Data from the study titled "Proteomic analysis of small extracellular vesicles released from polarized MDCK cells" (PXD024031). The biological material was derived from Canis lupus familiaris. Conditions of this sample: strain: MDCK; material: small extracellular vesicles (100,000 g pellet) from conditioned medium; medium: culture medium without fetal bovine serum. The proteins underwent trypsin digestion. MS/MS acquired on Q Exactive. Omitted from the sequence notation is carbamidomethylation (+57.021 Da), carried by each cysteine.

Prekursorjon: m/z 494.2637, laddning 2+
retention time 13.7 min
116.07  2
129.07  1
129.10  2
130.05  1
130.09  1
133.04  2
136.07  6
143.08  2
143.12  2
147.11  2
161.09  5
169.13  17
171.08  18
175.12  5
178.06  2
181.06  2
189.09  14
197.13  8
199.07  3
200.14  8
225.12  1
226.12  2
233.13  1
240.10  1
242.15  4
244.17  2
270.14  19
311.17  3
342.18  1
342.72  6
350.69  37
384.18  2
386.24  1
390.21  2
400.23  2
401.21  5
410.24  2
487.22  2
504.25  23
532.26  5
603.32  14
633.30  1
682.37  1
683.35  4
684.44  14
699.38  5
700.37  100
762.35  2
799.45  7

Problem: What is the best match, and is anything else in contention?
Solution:
  STVPVNTNR, high

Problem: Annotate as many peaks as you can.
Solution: y1 at 175.12 | y3 at 390.21 | y4 at 504.25 | y5 at 603.32 | y6 at 700.37 | y6^2+ at 350.69 | y7 at 799.45 | y7^2+ at 400.23 | b2 at 189.09 | y4-NH3 at 487.22 | y6-H2O at 682.37 | y6-NH3 at 683.35 | y6-NH3^2+ at 342.18 | b2-H2O at 171.08 | b3-H2O at 270.14 | a2 at 161.09 | int(VP-CO) at 169.13 | int(VP) at 197.13 | int(PVN) at 311.17

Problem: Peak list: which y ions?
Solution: y1, y3, y4, y5, y6 and y7.